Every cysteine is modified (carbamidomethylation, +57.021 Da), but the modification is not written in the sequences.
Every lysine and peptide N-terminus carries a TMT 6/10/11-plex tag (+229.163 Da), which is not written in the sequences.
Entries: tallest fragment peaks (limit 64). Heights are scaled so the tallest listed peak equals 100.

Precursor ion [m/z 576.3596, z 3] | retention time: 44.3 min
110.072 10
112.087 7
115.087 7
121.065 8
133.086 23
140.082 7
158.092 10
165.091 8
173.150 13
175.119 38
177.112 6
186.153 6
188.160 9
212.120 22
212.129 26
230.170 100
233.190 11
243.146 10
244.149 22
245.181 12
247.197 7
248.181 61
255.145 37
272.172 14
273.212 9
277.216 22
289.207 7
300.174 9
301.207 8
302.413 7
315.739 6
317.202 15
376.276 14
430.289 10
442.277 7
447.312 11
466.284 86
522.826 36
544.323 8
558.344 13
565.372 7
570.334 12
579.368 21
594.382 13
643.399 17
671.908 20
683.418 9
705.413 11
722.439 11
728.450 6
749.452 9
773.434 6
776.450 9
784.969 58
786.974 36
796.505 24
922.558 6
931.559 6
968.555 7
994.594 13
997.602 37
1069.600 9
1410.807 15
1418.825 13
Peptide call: AKTGDIIQGLPR (confidence 99%)
Mods: only the fixed ones
Formula: C71[13C]8H137N19[15N]2O21
Calculated mass: 1726.0507 Da
Error: +3.6 ppm
Backbone bonds with an ion: 10 of 11
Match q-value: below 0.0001
Observed mass: 1726.057 Da
Order not shown by the fragments: G4-D5
Fragment assignments: 112.087: imm R-NH3 | 158.092: y1-NH3 | 175.119: y1 | 230.170: whole tag | 255.145: y2-NH3 | 272.172: y2 | 273.212: a1 | 301.207: b1 | 442.277: y4 | 466.284: b5^2 | 522.826: b6^2 | 570.334: y5 | 579.368: b7^2 | 643.399: b8^2 | 671.908: b9^2 | 683.418: y6 | 705.413: y11-NH3^2 | 728.450: b10^2 | 796.505: y7 | 931.559: b5 | 968.555: y9 | 1069.600: y10

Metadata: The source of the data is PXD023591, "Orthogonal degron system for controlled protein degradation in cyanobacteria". Organism(s): Synechococcus elongatus PCC 7942 = FACHB-805. Experimental condition: strain: PCC 7942; method: TMT labelling, nanoLC-MS/MS Q Exactive HF-X, HCD DDA; mixed conditions: uninduced, 2 h induced, 4 h induced degron system (3 replicates each). Peptides were generated by digestion with trypsin.